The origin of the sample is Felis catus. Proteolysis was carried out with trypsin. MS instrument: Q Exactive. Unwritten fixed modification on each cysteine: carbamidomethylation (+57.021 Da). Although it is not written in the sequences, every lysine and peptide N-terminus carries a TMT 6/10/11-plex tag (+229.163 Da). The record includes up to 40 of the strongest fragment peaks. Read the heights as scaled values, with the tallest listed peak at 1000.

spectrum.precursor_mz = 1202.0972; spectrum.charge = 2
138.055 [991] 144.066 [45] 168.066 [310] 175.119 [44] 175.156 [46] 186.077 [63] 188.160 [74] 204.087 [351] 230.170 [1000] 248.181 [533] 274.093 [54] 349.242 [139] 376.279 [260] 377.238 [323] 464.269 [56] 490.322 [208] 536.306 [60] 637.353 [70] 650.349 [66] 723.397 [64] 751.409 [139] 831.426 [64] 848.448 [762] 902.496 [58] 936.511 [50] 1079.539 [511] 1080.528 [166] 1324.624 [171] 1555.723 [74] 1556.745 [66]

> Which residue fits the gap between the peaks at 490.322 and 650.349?
Gap 160.027: cysteine (C) with carbamidomethylation, residue mass 160.031.

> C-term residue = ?
That is lysine (K).

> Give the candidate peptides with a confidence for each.
FLCTGGVDPYTDPNTCK (99%)

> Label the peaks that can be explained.
whole tag = 230.170, y5+ = 848.448, b8+ = 1079.539, b1+ = 377.238, y1+ = 376.279, b2+ = 490.322, b4+ = 751.409, a1+ = 349.242, b12+ = 1555.723, y3+ = 637.353, b3+ = 650.349, y5-NH3+ = 831.426, y2+ = 536.306